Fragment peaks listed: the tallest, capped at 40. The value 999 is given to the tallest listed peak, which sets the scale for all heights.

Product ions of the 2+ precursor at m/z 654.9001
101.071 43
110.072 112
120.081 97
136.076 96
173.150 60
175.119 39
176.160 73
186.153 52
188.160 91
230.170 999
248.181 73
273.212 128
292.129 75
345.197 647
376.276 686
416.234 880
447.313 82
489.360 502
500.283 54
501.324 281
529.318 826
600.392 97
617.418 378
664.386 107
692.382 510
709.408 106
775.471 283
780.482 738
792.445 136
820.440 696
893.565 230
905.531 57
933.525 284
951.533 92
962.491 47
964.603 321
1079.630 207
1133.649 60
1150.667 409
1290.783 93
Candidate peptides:
1. [+229.1629]-DAIYQLK[+229.1629] (very strong)
PTMs: a TMT 6/10/11-plex tag on the N-terminus and a TMT 6/10/11-plex tag on K7; Formula: C55[13C]8H103N11[15N]2O16; Calculated mass: 1307.7855 Da; Precursor error: +0.1 ppm; Bonds covered: 6 of 6; Observed mass: 1307.786 Da
Ion assignments:
376.28 y(1)+
489.36 y(2)+
617.42 y(3)+
780.48 y(4)+
893.57 y(5)+
964.60 y(6)+
345.20 b(1)+
416.23 b(2)+
529.32 b(3)+
692.38 b(4)+
820.44 b(5)+
933.53 b(6)+
600.39 y(3)-NH3+
501.32 a(3)+
664.39 a(4)+
792.45 a(5)+
905.53 a(6)+
292.13 internal YQ
101.07 imm. Q
136.08 imm. Y
230.17 intact tag

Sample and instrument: Sample species: Staphylococcus aureus. Recorded for this sample: tmt mix: ticagrelor doses and temperatures (2D thermal proteome profiling). Digestion: trypsin. Mass spectrometer: Q Exactive.